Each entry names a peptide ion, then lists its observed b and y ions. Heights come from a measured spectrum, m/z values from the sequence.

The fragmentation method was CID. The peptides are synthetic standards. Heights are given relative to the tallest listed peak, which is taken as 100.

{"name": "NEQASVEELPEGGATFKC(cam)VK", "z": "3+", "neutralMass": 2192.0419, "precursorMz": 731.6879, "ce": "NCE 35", "peaks": [[244.093, 6, "b2"], [246.181, 1, "y2"], [341.191, 1, "y5++"], [372.151, 8, "b3"], [391.715, 1, "y6++"], [406.212, 1, "y3"], [427.234, 1, "y7++"], [443.188, 8, "b4"], [455.744, 1, "y8++"], [484.255, 3, "y9++"], [530.221, 2, "b5"], [534.307, 1, "y4"], [548.776, 1, "y10++"], [597.303, 14, "y11++"], [629.289, 3, "b6"], [653.845, 7, "y12++"], [681.375, 1, "y5"], [718.366, 14, "y13++"], [758.332, 1, "b7"], [782.887, 59, "y14++"], [832.422, 30, "y15++"], [853.460, 1, "y7"], [875.938, 83, "y16++"], [887.374, 1, "b8"], [894.426, 1, "b17++"], [911.456, 100, "y17++"], [967.503, 10, "y9"], [974.441, 1, "b18++"], [975.485, 100, "y18++"], [1000.458, 2, "b9"], [1040.007, 2, "y19++"], [1096.546, 1, "y10"], [1097.511, 1, "b10"], [1193.598, 2, "y11"], [1226.554, 1, "b11"], [1283.575, 1, "b12"], [1306.682, 1, "y12"], [1340.596, 1, "b13"], [1411.634, 1, "b14"], [1659.750, 1, "b16"]]}

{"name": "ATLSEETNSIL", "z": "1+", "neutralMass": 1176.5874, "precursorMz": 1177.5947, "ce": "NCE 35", "peaks": [[373.208, 1, "b4"], [446.261, 1, "y4"], [502.251, 1, "b5"], [547.309, 3, "y5"], [631.293, 7, "b6"], [676.351, 3, "y6"], [732.341, 6, "b7"], [805.394, 2, "y7"], [846.384, 19, "b8"], [892.426, 4, "y8"], [933.416, 45, "b9"], [1005.510, 3, "y9"], [1046.500, 100, "b10"], [1106.558, 1, "y10"]]}

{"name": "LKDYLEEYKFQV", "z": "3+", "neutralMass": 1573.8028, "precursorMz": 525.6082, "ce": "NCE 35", "peaks": [[179.110, 1, "b3++"], [242.186, 2, "b2"], [246.145, 1, "y2"], [261.158, 1, "y4++"], [317.184, 2, "b5++"], [342.689, 2, "y5++"], [357.213, 1, "b3"], [381.705, 16, "b6++"], [393.213, 3, "y3"], [407.211, 3, "y6++"], [446.227, 17, "b7++"], [471.732, 4, "y7++"], [520.277, 1, "b4"], [521.308, 1, "y4"], [527.758, 1, "b8++"], [528.274, 1, "y8++"], [591.806, 2, "b9++"], [609.806, 1, "y9++"], [633.361, 10, "b5"], [665.340, 8, "b10++"], [667.319, 8, "y10++"], [684.372, 14, "y5"], [729.369, 100, "b11++"], [731.367, 3, "y11++"], [762.403, 8, "b6"], [813.414, 10, "y6"], [891.446, 3, "b7"], [942.457, 1, "y7"], [1054.509, 1, "b8"], [1055.541, 1, "y8"], [1182.604, 1, "b9"], [1218.604, 1, "y9"], [1329.672, 1, "b10"]]}

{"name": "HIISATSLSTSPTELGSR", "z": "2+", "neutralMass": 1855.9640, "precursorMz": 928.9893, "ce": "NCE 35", "peaks": [[262.151, 1, "y2"], [319.172, 4, "y3"], [364.234, 10, "b3"], [432.257, 15, "y4"], [451.266, 8, "b4"], [474.243, 3, "y9++"], [506.277, 2, "b10++"], [522.303, 11, "b5"], [561.299, 5, "y5"], [574.301, 4, "y11++"], [598.320, 3, "b12++"], [617.817, 4, "y12++"], [623.351, 7, "b6"], [662.347, 5, "y6"], [668.341, 1, "y13++"], [703.860, 3, "y14++"], [710.383, 14, "b7"], [713.365, 1, "b14++"], [747.376, 3, "y15++"], [759.400, 55, "y7"], [798.417, 11, "b16++"], [823.467, 43, "b8"], [846.432, 66, "y8"], [860.460, 11, "y17++"], [910.499, 60, "b9"], [947.479, 46, "y9"], [1011.547, 7, "b10"], [1034.511, 100, "y10"], [1098.579, 30, "b11"], [1147.595, 37, "y11"], [1195.632, 3, "b12"], [1234.627, 50, "y12"], [1296.679, 3, "b13"], [1335.675, 30, "y13"], [1406.712, 15, "y14"], [1425.722, 11, "b14"], [1493.744, 33, "y15"], [1538.806, 6, "b15"], [1595.828, 1, "b16"], [1606.828, 49, "y16"], [1682.859, 2, "b17"], [1719.912, 1, "y17"]]}

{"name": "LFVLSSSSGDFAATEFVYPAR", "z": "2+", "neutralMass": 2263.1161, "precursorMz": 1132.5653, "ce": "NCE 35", "peaks": [[343.209, 22, "y3"], [360.228, 6, "b3"], [473.312, 6, "b4"], [506.272, 100, "y4"], [560.344, 8, "b5"], [605.341, 21, "y5"], [647.376, 5, "b6"], [722.349, 1, "y13++"], [734.408, 5, "b7"], [752.409, 75, "y6"], [809.381, 2, "y15++"], [821.440, 6, "b8"], [852.897, 3, "y16++"], [878.462, 3, "b9"], [881.452, 37, "y7"], [896.413, 6, "y17++"], [952.955, 32, "y18++"], [982.499, 75, "y8"], [993.489, 25, "b10"], [1002.489, 15, "y19++"], [1053.536, 70, "y9"], [1076.023, 2, "y20++"], [1124.573, 30, "y10"], [1140.557, 2, "b11"], [1211.594, 26, "b12"], [1271.642, 41, "y11"], [1282.631, 26, "b13"], [1383.679, 10, "b14"], [1386.669, 22, "y12"], [1443.690, 67, "y13"], [1512.722, 33, "b15"], [1530.722, 80, "y14"], [1617.754, 48, "y15"], [1659.790, 15, "b16"], [1704.786, 37, "y16"], [1758.859, 92, "b17"], [1791.818, 46, "y17"], [1904.902, 11, "y18"], [1921.922, 93, "b18"]]}

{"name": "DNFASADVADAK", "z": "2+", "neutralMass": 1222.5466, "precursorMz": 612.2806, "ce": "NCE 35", "peaks": [[218.150, 6, "y2"], [230.077, 27, "b2"], [309.658, 1, "y6++"], [333.177, 17, "y3"], [345.177, 1, "y7++"], [377.146, 40, "b3"], [388.693, 1, "y8++"], [404.214, 16, "y4"], [424.211, 1, "y9++"], [448.183, 31, "b4"], [497.746, 15, "y10++"], [503.282, 7, "y5"], [535.215, 14, "b5"], [554.767, 2, "y11++"], [606.252, 1, "b6"], [618.309, 20, "y6"], [689.346, 37, "y7"], [721.279, 4, "b7"], [776.378, 100, "y8"], [820.347, 7, "b8"], [847.416, 80, "y9"], [891.384, 14, "b9"], [994.484, 34, "y10"], [1006.411, 8, "b10"], [1077.448, 6, "b11"]]}

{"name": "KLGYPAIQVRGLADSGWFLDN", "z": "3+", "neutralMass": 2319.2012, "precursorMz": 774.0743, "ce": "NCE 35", "peaks": [[231.639, 1, "b4++"], [242.186, 1, "b2"], [248.088, 3, "y2"], [280.166, 1, "b5++"], [299.208, 1, "b3"], [361.172, 5, "y3"], [372.226, 1, "b7++"], [436.255, 1, "b8++"], [462.271, 1, "b4"], [508.240, 15, "y4"], [559.324, 1, "b5"], [563.840, 9, "b10++"], [592.351, 1, "b11++"], [630.361, 2, "b6"], [648.893, 14, "b12++"], [684.411, 23, "b13++"], [694.320, 5, "y5"], [725.360, 3, "y13++"], [741.925, 16, "b14++"], [743.445, 6, "b7"], [751.341, 7, "y6"], [785.441, 8, "b15++"], [789.389, 1, "y14++"], [813.952, 9, "b16++"], [838.373, 3, "y7"], [871.504, 2, "b8"], [881.450, 1, "y16++"], [906.991, 100, "b17++"], [953.400, 7, "y8"], [970.572, 1, "b9"], [980.526, 79, "b18++"], [1011.508, 1, "y18++"], [1024.437, 6, "y9"], [1037.068, 82, "b19++"], [1040.018, 6, "y19++"], [1094.581, 53, "b20++"], [1096.560, 3, "y20++"], [1126.673, 1, "b10"], [1137.521, 1, "y10"], [1183.695, 1, "b11"], [1194.543, 2, "y11"], [1350.644, 1, "y12"], [1367.816, 1, "b13"], [1449.712, 1, "y13"], [1482.843, 1, "b14"]]}

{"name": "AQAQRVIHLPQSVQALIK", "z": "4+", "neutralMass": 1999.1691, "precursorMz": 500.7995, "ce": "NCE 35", "peaks": [[147.113, 1, "y1"], [187.144, 1, "y3++"], [200.103, 8, "b2"], [222.663, 1, "y4++"], [260.197, 2, "y2"], [271.140, 1, "b3"], [278.154, 4, "b5++"], [286.692, 5, "y5++"], [302.175, 1, "b8+++"], [327.688, 2, "b6++"], [336.226, 4, "y6++"], [339.870, 1, "b9+++"], [372.221, 1, "b10+++"], [373.281, 4, "y3"], [379.742, 3, "y7++"], [384.230, 1, "b7++"], [399.199, 1, "b4"], [414.907, 35, "b11+++"], [444.318, 42, "y4"], [452.759, 6, "b8++"], [476.941, 8, "b13+++"], [482.633, 5, "y13+++"], [492.298, 100, "y9++"], [509.301, 5, "b9++"], [519.627, 4, "b14+++"], [534.667, 2, "y14+++"], [543.306, 6, "b15+++"], [548.840, 3, "y10++"], [555.300, 8, "b5"], [557.828, 3, "b10++"], [572.377, 89, "y5"], [581.000, 3, "b16+++"], [601.032, 96, "y16+++"], [617.369, 1, "y11++"], [618.695, 4, "b17+++"], [621.857, 22, "b11++"], [643.718, 7, "y17+++"], [654.368, 1, "b6"], [665.373, 38, "b12++"], [671.445, 9, "y6"], [714.907, 13, "b13++"], [723.446, 1, "y13++"], [758.477, 14, "y7"], [767.452, 1, "b7"], [778.936, 1, "b14++"], [801.496, 1, "y14++"], [814.455, 5, "b15++"], [870.997, 2, "b16++"], [886.536, 1, "y8"], [904.511, 1, "b8"], [983.588, 1, "y9"], [1017.595, 1, "b9"]]}

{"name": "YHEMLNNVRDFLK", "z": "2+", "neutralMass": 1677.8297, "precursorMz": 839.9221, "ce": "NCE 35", "peaks": [[260.197, 3, "y2"], [301.130, 38, "b2"], [389.235, 1, "y6++"], [407.265, 16, "y3"], [430.172, 39, "b3"], [446.256, 2, "y7++"], [451.695, 1, "b7++"], [503.277, 1, "y8++"], [522.292, 10, "y4"], [559.819, 1, "y9++"], [561.213, 8, "b4"], [579.280, 3, "b9++"], [625.340, 6, "y10++"], [636.793, 16, "b10++"], [674.297, 23, "b5"], [678.393, 22, "y5"], [689.861, 19, "y11++"], [710.327, 60, "b11++"], [758.390, 44, "y12++"], [766.869, 100, "b12++"], [777.462, 13, "y6"], [788.340, 12, "b6"], [891.505, 12, "y7"], [902.383, 6, "b7"], [1001.451, 16, "b8"], [1005.548, 40, "y8"], [1118.632, 25, "y9"], [1157.552, 9, "b9"], [1249.672, 36, "y10"], [1272.579, 32, "b10"], [1378.715, 50, "y11"], [1419.647, 10, "b11"], [1515.774, 1, "y12"], [1532.731, 15, "b12"]]}

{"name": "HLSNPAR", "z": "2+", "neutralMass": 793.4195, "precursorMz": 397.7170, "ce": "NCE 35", "peaks": [[175.119, 16, "y1"], [226.616, 4, "b4++"], [229.130, 4, "y4++"], [246.156, 6, "y2"], [251.150, 66, "b2"], [275.143, 2, "b5++"], [329.188, 2, "y6++"], [338.182, 8, "b3"], [343.209, 11, "y3"], [544.284, 100, "y5"], [549.278, 2, "b5"], [620.315, 5, "b6"], [657.368, 39, "y6"]]}

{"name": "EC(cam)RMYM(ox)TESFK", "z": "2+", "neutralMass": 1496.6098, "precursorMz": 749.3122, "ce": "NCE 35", "peaks": [[290.081, 1, "b2"], [294.181, 4, "y2"], [306.155, 1, "y5++"], [379.673, 1, "y6++"], [381.213, 28, "y3"], [444.164, 1, "b6++"], [446.182, 3, "b3"], [461.205, 1, "y7++"], [494.688, 1, "b7++"], [510.256, 3, "y4"], [526.725, 1, "y8++"], [559.209, 1, "b8++"], [577.222, 2, "b4"], [604.776, 3, "y9++"], [611.304, 6, "y5"], [676.259, 3, "b10++"], [684.791, 98, "y10++"], [740.285, 100, "b5"], [758.339, 2, "y6"], [887.321, 4, "b6"], [921.402, 5, "y7"], [988.369, 6, "b7"], [1052.443, 5, "y8"], [1117.411, 20, "b8"], [1204.443, 9, "b9"], [1208.544, 1, "y9"], [1351.512, 12, "b10"]]}

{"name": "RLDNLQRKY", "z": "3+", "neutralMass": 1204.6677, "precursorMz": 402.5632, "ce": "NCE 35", "peaks": [[182.081, 22, "y1"], [193.113, 1, "b3++"], [233.642, 1, "y3++"], [250.135, 1, "b4++"], [270.192, 9, "b2"], [297.672, 7, "y4++"], [306.677, 15, "b5++"], [310.176, 5, "y2"], [354.214, 25, "y5++"], [385.219, 100, "b3"], [411.235, 36, "y6++"], [448.757, 14, "b7++"], [466.277, 20, "y3"], [468.749, 6, "y7++"], [499.262, 73, "b4"], [512.804, 79, "b8++"], [525.291, 3, "y8++"], [594.336, 49, "y4"], [612.346, 10, "b5"], [707.420, 3, "y5"], [740.405, 2, "b6"], [821.463, 1, "y6"], [896.506, 1, "b7"], [936.490, 1, "y7"], [1049.574, 1, "y8"]]}

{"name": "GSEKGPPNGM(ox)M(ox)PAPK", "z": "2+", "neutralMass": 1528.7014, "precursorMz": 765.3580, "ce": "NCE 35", "peaks": [[244.166, 16, "y2"], [274.103, 3, "b3"], [315.203, 9, "y3"], [384.188, 26, "b8++"], [402.198, 21, "b4"], [412.255, 23, "y4"], [412.698, 23, "b9++"], [439.199, 1, "y8++"], [459.220, 43, "b5"], [486.216, 1, "b10++"], [536.252, 5, "y10++"], [556.273, 7, "b6"], [559.291, 6, "y5"], [564.762, 21, "y11++"], [608.260, 7, "b12++"], [628.810, 60, "y12++"], [643.779, 4, "b13++"], [653.325, 8, "b7"], [692.305, 3, "b14++"], [693.331, 21, "y13++"], [706.326, 2, "y6"], [824.390, 3, "b9"], [877.391, 2, "y8"], [971.425, 6, "b10"], [974.443, 11, "y9"], [1071.496, 90, "y10"], [1118.460, 13, "b11"], [1128.518, 100, "y11"], [1256.613, 1, "y12"], [1286.550, 26, "b13"], [1385.655, 1, "y13"]]}